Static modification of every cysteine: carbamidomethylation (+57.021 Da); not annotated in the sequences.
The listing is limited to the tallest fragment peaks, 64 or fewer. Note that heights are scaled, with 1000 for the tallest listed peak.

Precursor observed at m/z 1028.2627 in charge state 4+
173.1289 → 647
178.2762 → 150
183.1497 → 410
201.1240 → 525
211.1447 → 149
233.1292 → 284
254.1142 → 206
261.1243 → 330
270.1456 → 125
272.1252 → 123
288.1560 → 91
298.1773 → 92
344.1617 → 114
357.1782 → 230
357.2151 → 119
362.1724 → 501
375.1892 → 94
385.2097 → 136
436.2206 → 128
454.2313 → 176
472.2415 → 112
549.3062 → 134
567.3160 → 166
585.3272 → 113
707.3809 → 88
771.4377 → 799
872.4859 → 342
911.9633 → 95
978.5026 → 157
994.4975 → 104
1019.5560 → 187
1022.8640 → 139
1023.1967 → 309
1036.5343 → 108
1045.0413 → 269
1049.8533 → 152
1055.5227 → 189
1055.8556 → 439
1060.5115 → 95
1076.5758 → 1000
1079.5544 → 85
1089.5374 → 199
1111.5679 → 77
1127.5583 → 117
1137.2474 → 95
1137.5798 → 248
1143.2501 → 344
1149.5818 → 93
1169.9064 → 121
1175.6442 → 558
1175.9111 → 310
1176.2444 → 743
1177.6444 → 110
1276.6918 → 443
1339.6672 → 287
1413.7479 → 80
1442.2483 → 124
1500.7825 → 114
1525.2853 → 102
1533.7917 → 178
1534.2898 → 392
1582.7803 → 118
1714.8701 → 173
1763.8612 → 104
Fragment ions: none
Likeliest peptide: unassigned
Precursor neutral mass: 4109.022 Da

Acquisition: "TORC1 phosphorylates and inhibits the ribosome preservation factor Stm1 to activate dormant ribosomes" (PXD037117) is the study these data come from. Organisms in this study: Saccharomyces cerevisiae and Homo sapiens. Conditions of this sample: extract: phosphopeptides (Fe(III)-IMAC enrichment). The mass spectrometer used for acquisition was Orbitrap Fusion Lumos.